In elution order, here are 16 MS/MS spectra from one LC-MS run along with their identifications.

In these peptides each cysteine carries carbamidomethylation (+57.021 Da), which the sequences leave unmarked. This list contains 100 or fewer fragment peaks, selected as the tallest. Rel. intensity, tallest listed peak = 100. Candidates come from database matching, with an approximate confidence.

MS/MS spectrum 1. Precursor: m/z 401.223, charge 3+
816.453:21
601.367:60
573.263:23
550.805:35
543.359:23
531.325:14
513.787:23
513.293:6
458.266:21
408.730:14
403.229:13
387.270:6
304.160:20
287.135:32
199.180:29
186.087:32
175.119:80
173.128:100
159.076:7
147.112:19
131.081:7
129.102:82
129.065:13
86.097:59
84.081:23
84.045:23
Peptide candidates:
1. TGQVDAVKVER - 99%
Intensity explained: 43% | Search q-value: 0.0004
Peak identities: 175.12 -> y1 | 304.16 -> y2 | 403.23 -> y3 | 531.33 -> y4 | 816.45 -> y7 | 408.73 -> y7^2+ | 458.27 -> y8^2+ | 550.81 -> y10^2+ | 159.08 -> b2 | 287.14 -> b3 | 513.29 -> y9-H2O^2+ | 513.79 -> y9-NH3^2+ | 131.08 -> a2 | 84.05 -> immonium E-H2O | 84.08 -> immonium K-NH3

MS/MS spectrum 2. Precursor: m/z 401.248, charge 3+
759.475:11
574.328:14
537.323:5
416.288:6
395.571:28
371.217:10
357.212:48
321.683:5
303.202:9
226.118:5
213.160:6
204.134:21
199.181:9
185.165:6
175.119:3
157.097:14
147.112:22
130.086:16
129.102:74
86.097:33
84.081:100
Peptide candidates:
1. KADKPFVLVGK - 99%
Intensity explained: 73% | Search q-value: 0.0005
Peak identities: 147.11 -> y1 | 204.13 -> y2 | 303.20 -> y3 | 416.29 -> y4 | 759.48 -> y7 | 537.32 -> y10^2+ | 129.10 -> y1-H2O | 130.09 -> y1-NH3 | 395.57 -> parent-NH3^3+ | 84.08 -> immonium K-NH3 | 86.10 -> immonium L/I

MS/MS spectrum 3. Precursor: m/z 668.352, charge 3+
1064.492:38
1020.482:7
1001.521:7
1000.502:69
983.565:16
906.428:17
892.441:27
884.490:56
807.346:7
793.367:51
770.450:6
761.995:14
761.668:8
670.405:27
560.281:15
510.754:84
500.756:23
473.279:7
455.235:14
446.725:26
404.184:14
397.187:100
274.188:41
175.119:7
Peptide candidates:
1. HRAQNADVQVNTPVLGQR - 90%
Intensity explained: 59% | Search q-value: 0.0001
Peak identities: 175.12 -> y1 | 473.28 -> y4 | 770.45 -> y7 | 884.49 -> y8 | 983.57 -> y9 | 793.37 -> b7 | 397.19 -> b7^2+ | 892.44 -> b8 | 446.73 -> b8^2+ | 1020.48 -> b9 | 510.75 -> b9^2+ | 560.28 -> b10^2+

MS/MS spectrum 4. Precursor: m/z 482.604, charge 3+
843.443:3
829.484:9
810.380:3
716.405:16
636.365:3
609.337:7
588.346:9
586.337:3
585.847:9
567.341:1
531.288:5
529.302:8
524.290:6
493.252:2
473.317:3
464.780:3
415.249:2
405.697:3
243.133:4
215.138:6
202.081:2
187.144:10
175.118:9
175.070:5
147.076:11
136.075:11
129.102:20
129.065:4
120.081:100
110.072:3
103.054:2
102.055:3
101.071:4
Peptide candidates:
1. SSTLEVIQDAVRK - 99%
Intensity explained: 36% | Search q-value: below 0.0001
Peak identities: 473.32 -> y4 | 588.35 -> y5 | 716.41 -> y6 | 829.48 -> y7 | 415.25 -> y7^2+ | 464.78 -> y8^2+ | 529.30 -> y9^2+ | 585.85 -> y10^2+ | 636.37 -> y11^2+ | 175.07 -> b2 | 129.10 -> y1-H2O | 147.08 -> a2 | 101.07 -> immonium Q | 102.06 -> immonium E

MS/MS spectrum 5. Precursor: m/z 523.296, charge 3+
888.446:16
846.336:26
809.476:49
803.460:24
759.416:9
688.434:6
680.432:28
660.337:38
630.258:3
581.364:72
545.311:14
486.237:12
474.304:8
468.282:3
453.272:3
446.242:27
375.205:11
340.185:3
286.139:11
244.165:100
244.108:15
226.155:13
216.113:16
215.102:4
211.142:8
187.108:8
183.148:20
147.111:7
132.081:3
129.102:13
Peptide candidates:
1. KPLEIVEVDVAMPK - 99%
Intensity explained: 78% | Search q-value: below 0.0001
Peak identities: 147.11 -> y1 | 244.17 -> y2 | 375.21 -> y3 | 446.24 -> y4 | 545.31 -> y5 | 660.34 -> y6 | 888.45 -> y8 | 226.16 -> b2 | 468.28 -> b4 | 581.36 -> b5 | 680.43 -> b6 | 809.48 -> b7 | 129.10 -> y1-H2O | 183.15 -> int. PL-CO | 187.11 -> int. VD-CO | 211.14 -> int. PL | 215.10 -> int. VD | 286.14 -> int. DVA | 340.19 -> int. PLE | 453.27 -> int. PLEI

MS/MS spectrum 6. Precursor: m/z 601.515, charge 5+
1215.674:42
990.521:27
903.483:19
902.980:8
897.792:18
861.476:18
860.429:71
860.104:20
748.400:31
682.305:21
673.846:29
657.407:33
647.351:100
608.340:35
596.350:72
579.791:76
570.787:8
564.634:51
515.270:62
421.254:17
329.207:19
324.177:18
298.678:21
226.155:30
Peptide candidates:
1. AAGLLNEQHAGHSFGANIPKEITPEFVR - 90%
Intensity explained: 39% | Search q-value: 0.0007
Peak identities: 421.25 -> y3 | 647.35 -> y5 | 324.18 -> y5^2+ | 748.40 -> y6 | 861.48 -> y7 | 990.52 -> y8 | 1215.67 -> y10 | 608.34 -> y10^2+ | 902.98 -> y16^2+ | 860.10 -> y23^3+ | 897.79 -> y24^3+

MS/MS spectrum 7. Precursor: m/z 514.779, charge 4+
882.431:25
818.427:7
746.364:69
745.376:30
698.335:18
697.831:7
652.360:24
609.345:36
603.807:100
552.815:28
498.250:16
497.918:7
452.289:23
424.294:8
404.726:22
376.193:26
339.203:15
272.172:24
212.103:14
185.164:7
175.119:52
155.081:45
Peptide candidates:
1. LAGPLLPGMPNLHSHAFQR - 90%
Intensity explained: 71% | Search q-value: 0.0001
Peak identities: 175.12 -> y1 | 745.38 -> y6 | 882.43 -> y7 | 603.81 -> y10^2+ | 697.83 -> y12^2+ | 746.36 -> y13^2+ | 497.92 -> y13^3+ | 339.20 -> b4 | 452.29 -> b5 | 424.29 -> a5 | 155.08 -> int. GP | 212.10 -> int. PN | 609.35 -> int. PLLPGM

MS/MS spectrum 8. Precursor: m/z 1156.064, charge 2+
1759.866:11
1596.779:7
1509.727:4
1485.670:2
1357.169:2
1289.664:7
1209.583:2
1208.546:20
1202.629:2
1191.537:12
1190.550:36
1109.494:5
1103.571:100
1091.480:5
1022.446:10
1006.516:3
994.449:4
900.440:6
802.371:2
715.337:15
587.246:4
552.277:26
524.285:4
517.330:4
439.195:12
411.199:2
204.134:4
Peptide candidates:
1. VDSHLYSGYSVPPNYDSLIGK - 99%
Intensity explained: 89% | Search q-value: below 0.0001
Peak identities: 204.13 -> y2 | 517.33 -> y5 | 1006.52 -> y9 | 1103.57 -> y10 | 1202.63 -> y11 | 1289.66 -> y12 | 1596.78 -> y15 | 1759.87 -> y16 | 439.20 -> b4 | 552.28 -> b5 | 715.34 -> b6 | 802.37 -> b7 | 1022.45 -> b9 | 1109.49 -> b10 | 1208.55 -> b11 | 1091.48 -> b10-H2O | 1190.55 -> b11-H2O | 411.20 -> a4 | 587.25 -> int. PPNYD

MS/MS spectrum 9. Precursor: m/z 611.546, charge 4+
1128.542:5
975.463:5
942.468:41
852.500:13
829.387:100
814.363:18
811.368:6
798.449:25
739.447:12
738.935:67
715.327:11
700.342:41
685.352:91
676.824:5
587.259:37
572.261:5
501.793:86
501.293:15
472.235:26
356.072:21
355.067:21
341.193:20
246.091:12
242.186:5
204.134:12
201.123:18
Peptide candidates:
1. LKEAGADINTGEDWIELDMHGK as its M+1 isotope - 90%
Intensity explained: 57%
Peak identities: 204.13 -> y2 | 341.19 -> y3 | 472.24 -> y4 | 587.26 -> y5 | 700.34 -> y6 | 829.39 -> y7 | 942.47 -> y8 | 1128.54 -> y9 | 715.33 -> y12^2+ | 242.19 -> b2 | 685.35 -> b7 | 811.37 -> y7-H2O | 814.36 -> y14-NH3^2+

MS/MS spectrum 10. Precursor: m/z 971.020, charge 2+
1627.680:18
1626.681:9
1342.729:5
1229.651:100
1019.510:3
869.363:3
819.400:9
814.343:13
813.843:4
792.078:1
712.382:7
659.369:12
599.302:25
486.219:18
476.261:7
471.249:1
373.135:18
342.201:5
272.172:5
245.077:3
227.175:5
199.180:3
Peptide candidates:
1. IIDEQIPLTVCPLSNTK - 99%
Intensity explained: 78% | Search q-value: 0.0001
Peak identities: 659.37 -> y6 | 819.40 -> y7 | 1019.51 -> y9 | 1229.65 -> y11 | 1342.73 -> y12 | 227.18 -> b2 | 342.20 -> b3 | 471.25 -> b4 | 599.30 -> b5 | 712.38 -> b6 | 199.18 -> a2 | 245.08 -> int. DE | 373.14 -> int. DEQ | 486.22 -> int. IDEQ

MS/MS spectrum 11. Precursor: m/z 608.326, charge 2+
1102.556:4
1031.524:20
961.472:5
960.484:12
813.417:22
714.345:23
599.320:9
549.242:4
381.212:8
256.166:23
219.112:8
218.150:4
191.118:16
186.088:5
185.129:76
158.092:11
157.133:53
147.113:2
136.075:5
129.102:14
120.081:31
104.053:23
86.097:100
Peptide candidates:
1. LAAFVDAFYAK - 99%
Intensity explained: 90% | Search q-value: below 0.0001
Peak identities: 147.11 -> y1 | 218.15 -> y2 | 381.21 -> y3 | 599.32 -> y5 | 714.35 -> y6 | 813.42 -> y7 | 960.48 -> y8 | 1031.52 -> y9 | 1102.56 -> y10 | 185.13 -> b2 | 256.17 -> b3 | 129.10 -> y1-H2O | 157.13 -> a2 | 191.12 -> int. AF-CO | 219.11 -> int. AF | 86.10 -> immonium L/I | 120.08 -> immonium F | 136.08 -> immonium Y

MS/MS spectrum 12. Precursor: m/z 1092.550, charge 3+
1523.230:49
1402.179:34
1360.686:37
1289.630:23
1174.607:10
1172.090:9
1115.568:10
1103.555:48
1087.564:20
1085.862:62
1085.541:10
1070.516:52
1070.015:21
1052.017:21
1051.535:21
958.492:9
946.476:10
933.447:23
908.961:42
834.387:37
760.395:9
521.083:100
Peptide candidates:
1. SNLQVDHPRLELIEGDVADAGLVTQAAAGCR - 90%
Intensity explained: 42% | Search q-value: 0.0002
Peak identities: 834.39 -> y8 | 933.45 -> y9 | 1103.56 -> y11 | 1174.61 -> y12 | 1289.63 -> y13 | 1360.69 -> y14 | 908.96 -> b16^2+ | 958.49 -> b17^2+ | 1051.54 -> b19^2+ | 1115.57 -> b21^2+ | 1172.09 -> b22^2+ | 1085.54 -> y11-H2O

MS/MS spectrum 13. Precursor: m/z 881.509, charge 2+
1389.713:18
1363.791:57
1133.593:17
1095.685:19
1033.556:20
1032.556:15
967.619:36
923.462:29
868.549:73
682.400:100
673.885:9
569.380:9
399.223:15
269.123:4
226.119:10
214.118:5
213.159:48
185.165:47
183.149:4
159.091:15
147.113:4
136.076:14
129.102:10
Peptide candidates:
1. VLADPGNGAVGPVLELLK - 90%
Intensity explained: 73% | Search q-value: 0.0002
Peak identities: 147.11 -> y1 | 868.55 -> y8 | 967.62 -> y9 | 1095.69 -> y11 | 1363.79 -> y14 | 682.40 -> y14^2+ | 213.16 -> b2 | 399.22 -> b4 | 129.10 -> y1-H2O | 673.89 -> y14-NH3^2+ | 185.17 -> a2 | 269.12 -> int. PGN

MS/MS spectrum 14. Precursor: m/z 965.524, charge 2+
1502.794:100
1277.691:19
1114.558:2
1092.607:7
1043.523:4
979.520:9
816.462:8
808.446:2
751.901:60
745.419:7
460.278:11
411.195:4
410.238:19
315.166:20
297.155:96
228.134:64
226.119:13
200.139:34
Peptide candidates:
1. NLSLPQGQLYAWVALEK - 99%
Intensity explained: 99% | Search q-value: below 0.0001
Peak identities: 460.28 -> y4 | 745.42 -> y6 | 816.46 -> y7 | 979.52 -> y8 | 1092.61 -> y9 | 1277.69 -> y11 | 1502.79 -> y13 | 751.90 -> y13^2+ | 808.45 -> y14^2+ | 228.13 -> b2 | 315.17 -> b3 | 297.16 -> b3-H2O | 410.24 -> b4-H2O | 200.14 -> a2 | 226.12 -> int. PQ | 411.20 -> int. PQGQ

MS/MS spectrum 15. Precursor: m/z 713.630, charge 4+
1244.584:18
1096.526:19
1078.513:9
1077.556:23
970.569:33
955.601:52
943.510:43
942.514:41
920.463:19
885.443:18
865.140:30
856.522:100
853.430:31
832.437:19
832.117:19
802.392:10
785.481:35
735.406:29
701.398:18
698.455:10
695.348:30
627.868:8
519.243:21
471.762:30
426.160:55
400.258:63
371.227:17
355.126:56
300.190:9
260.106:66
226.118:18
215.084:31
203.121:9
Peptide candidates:
1. GAMVLNIHGDEAEIFADIVASGIKPVGK - 90%
Intensity explained: 37% | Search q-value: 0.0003
Peak identities: 400.26 -> y4 | 698.46 -> y7 | 785.48 -> y8 | 856.52 -> y9 | 955.60 -> y10 | 627.87 -> y13^2+ | 701.40 -> y14^2+ | 260.11 -> b3 | 371.23 -> int. IVAS

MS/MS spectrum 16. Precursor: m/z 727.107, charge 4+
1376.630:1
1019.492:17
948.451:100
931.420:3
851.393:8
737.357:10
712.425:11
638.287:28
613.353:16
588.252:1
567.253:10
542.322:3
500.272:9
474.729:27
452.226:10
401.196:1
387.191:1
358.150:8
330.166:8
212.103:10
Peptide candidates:
1. AVTDLLVTDLEEMVGNWAPNVADNYR - 90%
Intensity explained: 98% | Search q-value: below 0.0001
Peak identities: 452.23 -> y3 | 567.25 -> y4 | 638.29 -> y5 | 737.36 -> y6 | 851.39 -> y7 | 948.45 -> y8 | 474.73 -> y8^2+ | 1019.49 -> y9 | 1376.63 -> y12 | 387.19 -> b4 | 500.27 -> b5 | 613.35 -> b6 | 712.43 -> b7 | 931.42 -> y8-NH3 | 212.10 -> int. PN | 330.17 -> int. TDL | 358.15 -> int. GNW

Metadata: The biological material was derived from Pseudomonas putida KT2440. The sample: strain: PaW85 (KT2440 isogenic); material: whole cells; genotype: truA deletion; medium: M9 glucose + casamino acids; time: mid-log phase. The protease here was trypsin. Mass spectrometer used: LTQ Orbitrap XL.